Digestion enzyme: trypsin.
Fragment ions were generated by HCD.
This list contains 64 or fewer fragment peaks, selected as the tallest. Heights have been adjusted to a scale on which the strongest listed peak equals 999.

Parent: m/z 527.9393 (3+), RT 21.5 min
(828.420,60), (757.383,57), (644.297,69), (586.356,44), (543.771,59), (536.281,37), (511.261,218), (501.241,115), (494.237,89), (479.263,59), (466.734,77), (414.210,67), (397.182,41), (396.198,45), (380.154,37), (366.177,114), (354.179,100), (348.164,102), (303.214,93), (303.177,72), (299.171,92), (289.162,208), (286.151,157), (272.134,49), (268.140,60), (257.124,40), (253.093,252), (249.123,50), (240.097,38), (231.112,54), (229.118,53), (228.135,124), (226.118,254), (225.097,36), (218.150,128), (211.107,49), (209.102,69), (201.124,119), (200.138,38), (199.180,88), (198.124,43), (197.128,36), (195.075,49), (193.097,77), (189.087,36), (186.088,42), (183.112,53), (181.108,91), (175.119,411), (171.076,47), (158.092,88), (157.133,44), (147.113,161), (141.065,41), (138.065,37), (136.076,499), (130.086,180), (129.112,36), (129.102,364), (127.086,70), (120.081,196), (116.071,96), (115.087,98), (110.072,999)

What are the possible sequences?
HDILGSTAHATM[+15.9949]LAK
Reliability: 99%
Other candidates: none in contention

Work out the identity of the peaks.
147.113 y1, 218.150 y2, 253.093 b2, 366.177 b3, 479.263 b4, 536.281 b5, 466.734 b9++, 129.102 y1-H2O, 130.086 y1-NH3, 200.138 y2-H2O, 201.124 y2-NH3, 586.356 y6-CH4SO, 348.164 b3-H2O, 543.771 b11-H2O++, 225.097 a2, 397.182 int STAH, 110.072 Imm-H

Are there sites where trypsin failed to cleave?
No missed cleavages.